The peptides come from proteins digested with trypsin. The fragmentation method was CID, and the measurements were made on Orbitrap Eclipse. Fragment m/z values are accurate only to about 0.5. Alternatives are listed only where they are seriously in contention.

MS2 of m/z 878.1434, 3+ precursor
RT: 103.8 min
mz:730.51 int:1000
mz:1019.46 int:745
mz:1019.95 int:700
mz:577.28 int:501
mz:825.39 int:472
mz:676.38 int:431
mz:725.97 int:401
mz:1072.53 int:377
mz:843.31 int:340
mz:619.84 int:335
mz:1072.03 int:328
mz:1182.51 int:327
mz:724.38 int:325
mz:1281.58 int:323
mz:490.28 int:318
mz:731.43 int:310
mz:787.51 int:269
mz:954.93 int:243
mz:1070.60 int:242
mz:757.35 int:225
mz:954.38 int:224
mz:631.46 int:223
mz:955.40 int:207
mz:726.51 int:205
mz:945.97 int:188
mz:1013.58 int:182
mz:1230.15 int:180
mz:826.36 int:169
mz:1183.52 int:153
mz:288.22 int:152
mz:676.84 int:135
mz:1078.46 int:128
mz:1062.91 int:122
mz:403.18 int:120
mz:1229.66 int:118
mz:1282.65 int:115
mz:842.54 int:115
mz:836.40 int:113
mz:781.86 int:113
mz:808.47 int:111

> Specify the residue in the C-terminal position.
R (arginine).

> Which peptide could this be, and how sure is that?
(tmtpro)-NVLVGPEGPALVDLETFSSDLR
Reliability: confident
Alternative assignments: nothing close

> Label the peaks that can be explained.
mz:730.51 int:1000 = b4
mz:1019.46 int:745 = n/a
mz:1019.95 int:700 = n/a
mz:577.28 int:501 = y5
mz:825.39 int:472 = y7
mz:676.38 int:431 = b11²⁺
mz:725.97 int:401 = b12²⁺
mz:1072.53 int:377 = b18²⁺
mz:843.31 int:340 = n/a
mz:619.84 int:335 = b10²⁺
mz:1072.03 int:328 = n/a
mz:1182.51 int:327 = y10
mz:724.38 int:325 = y6
mz:1281.58 int:323 = y11
mz:490.28 int:318 = y4
mz:731.43 int:310 = b4 isotope
mz:787.51 int:269 = b5
mz:954.93 int:243 = b16²⁺
mz:1070.60 int:242 = b8
mz:757.35 int:225 = n/a
mz:954.38 int:224 = y8
mz:631.46 int:223 = b3
mz:955.40 int:207 = n/a
mz:726.51 int:205 = n/a
mz:945.97 int:188 = b16-H2O²⁺
mz:1013.58 int:182 = b7
mz:1230.15 int:180 = b21²⁺
mz:826.36 int:169 = y7 isotope
mz:1183.52 int:153 = y10 isotope
mz:288.22 int:152 = y2
mz:676.84 int:135 = n/a
mz:1078.46 int:128 = n/a
mz:1062.91 int:122 = n/a
mz:403.18 int:120 = y3
mz:1229.66 int:118 = n/a
mz:1282.65 int:115 = y11 isotope
mz:842.54 int:115 = n/a
mz:836.40 int:113 = n/a
mz:781.86 int:113 = y14²⁺
mz:808.47 int:111 = y7-NH3

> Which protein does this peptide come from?
Aminoglycoside phosphotransferase domain-containing protein (KY5_6316c, A0A291QIM6), residues 180 to 201.

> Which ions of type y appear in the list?
y2, y3, y4, y5, y6, y7, y8, y10, y11 and y14.

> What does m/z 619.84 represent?
The signal at m/z 619.84 corresponds to b10²⁺, namely the first 10 residues (NVLVGPEGPA), charge 2+.

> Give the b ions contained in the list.
b3, b4, b5, b7, b8, b10, b11, b12, b16, b18 and b21.